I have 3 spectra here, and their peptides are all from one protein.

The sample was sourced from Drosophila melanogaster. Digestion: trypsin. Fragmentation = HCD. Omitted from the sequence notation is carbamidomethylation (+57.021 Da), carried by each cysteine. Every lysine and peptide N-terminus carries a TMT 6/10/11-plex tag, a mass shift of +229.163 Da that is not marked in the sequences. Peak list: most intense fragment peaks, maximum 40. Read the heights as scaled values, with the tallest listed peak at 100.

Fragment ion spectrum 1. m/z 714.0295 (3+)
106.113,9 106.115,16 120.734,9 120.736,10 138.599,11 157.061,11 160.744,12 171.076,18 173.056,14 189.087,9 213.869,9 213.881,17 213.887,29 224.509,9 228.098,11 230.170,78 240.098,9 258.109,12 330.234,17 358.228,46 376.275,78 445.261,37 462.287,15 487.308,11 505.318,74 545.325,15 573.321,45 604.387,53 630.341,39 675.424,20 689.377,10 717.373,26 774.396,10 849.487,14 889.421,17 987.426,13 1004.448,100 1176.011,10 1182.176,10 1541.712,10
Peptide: QSQGSGDDVSTSSAVEK
Chance of being right: 0.99
Other contenders: nothing close
Peak labels:
376.275 → y1
505.318 → y2
604.387 → y3
675.424 → y4
849.487 → y6
358.228 → b1
445.261 → b2
573.321 → b3
630.341 → b4
717.373 → b5
774.396 → b6
889.421 → b7
1004.448 → b8
487.308 → y2-H2O
987.426 → b8-NH3
330.234 → a1
545.325 → a3
689.377 → a5
171.076 → ST-H2O internal
173.056 → GD internal
189.087 → ST internal
230.170 → tag ion

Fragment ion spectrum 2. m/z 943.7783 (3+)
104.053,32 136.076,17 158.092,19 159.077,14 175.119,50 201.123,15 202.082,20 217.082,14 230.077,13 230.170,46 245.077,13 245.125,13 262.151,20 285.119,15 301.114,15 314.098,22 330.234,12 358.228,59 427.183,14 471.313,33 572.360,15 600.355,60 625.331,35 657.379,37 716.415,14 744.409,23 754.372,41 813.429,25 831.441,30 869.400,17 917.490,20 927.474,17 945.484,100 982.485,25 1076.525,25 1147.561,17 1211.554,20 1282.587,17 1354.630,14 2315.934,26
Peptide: QLEGSSNMAGNSAAAGGDIDESLYSR
Chance of being right: 0.99
Other contenders: nothing close
Peak labels:
175.119 → y1
262.151 → y2
625.331 → y5
754.372 → y6
869.400 → y7
982.485 → y8
1211.554 → y11
1282.587 → y12
358.228 → b1
471.313 → b2
600.355 → b3
657.379 → b4
744.409 → b5
831.441 → b6
945.484 → b7
1076.525 → b8
1147.561 → b9
158.092 → y1-NH3
245.125 → y2-NH3
813.429 → b6-H2O
927.474 → b7-H2O
330.234 → a1
572.360 → a3
716.415 → a5
917.490 → a7
159.077 → SA internal
201.123 → SL internal
202.082 → SN internal
217.082 → ES internal
230.077 → GGD internal
245.077 → DE internal
301.114 → AGGD internal
104.053 → imm. M
136.076 → imm. Y
230.170 → tag ion

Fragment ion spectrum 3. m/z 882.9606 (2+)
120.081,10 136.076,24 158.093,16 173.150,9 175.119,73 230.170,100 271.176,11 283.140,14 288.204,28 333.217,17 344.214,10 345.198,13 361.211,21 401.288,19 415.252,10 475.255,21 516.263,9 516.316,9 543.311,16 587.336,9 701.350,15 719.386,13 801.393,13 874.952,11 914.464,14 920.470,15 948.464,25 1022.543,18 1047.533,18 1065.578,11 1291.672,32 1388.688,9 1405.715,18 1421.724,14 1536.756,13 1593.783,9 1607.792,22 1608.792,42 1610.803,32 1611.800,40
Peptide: MNPEVNVTAYELR
Chance of being right: 0.99
Other contenders: nothing close
Peak labels:
175.119 → y1
288.204 → y2
361.211 → b1
475.255 → b2
701.350 → b4
914.464 → b6
158.093 → y1-NH3
271.176 → y2-NH3
333.217 → a1
136.076 → imm. Y
230.170 → tag ion

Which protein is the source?
E1 ubiquitin-activating enzyme (Uba1, Q8T0L3).

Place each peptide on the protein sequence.
QSQGSGDDVSTSSAVEK (110-126), QLEGSSNMAGNSAAAGGDIDESLYSR (177-202), MNPEVNVTAYELR (674-686).

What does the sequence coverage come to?
Coverage = 56/1191 residues = 5%.